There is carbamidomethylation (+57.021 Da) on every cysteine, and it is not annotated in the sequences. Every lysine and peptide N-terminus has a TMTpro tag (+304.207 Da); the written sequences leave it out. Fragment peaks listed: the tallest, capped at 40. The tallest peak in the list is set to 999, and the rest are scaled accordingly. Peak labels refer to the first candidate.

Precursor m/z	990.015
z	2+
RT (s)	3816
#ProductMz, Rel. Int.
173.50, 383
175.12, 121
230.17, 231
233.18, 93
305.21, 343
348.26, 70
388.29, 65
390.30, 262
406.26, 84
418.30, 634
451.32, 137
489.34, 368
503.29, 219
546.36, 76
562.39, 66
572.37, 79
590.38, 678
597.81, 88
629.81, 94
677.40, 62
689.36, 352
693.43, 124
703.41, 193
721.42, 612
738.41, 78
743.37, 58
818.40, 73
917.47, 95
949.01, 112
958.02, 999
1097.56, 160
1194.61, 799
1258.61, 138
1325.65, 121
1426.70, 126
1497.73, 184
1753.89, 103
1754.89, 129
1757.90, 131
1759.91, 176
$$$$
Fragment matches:
  175.12 y1
  305.21 whole tag
  390.30 a1
  418.30 b1
  489.34 b2
  503.29 y5
  562.39 a3
  572.37 b3-H2O
  590.38 b3
  597.81 y12-CH4SO^2
  629.81 y12^2
  689.36 y7
  693.43 a4
  703.41 b4-H2O
  721.42 b4
  818.40 y8
  917.47 y9
  958.02 precursor-CH4SO^2
  1097.56 y11-CH4SO
  1194.61 y12-CH4SO
  1258.61 y12
  1325.65 y13-CH4SO
  1426.70 y14-CH4SO
  1497.73 y15-CH4SO
Best match: LATMPPM(+15.99)VEGEGLASR 99%
Molecular formula: C78[13C]7H144N20[15N]2O27S2
Cleavages seen: 9 of 15
Residues whose order the peaks leave open: P5-M7, G10-E11, G12-S15

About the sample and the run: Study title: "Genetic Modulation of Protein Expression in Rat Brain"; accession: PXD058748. The origin of the sample is Rattus norvegicus. Sample details: material: whole brain. Protein digestion was performed with trypsin. MS/MS on Orbitrap Fusion, fragmentation by HCD.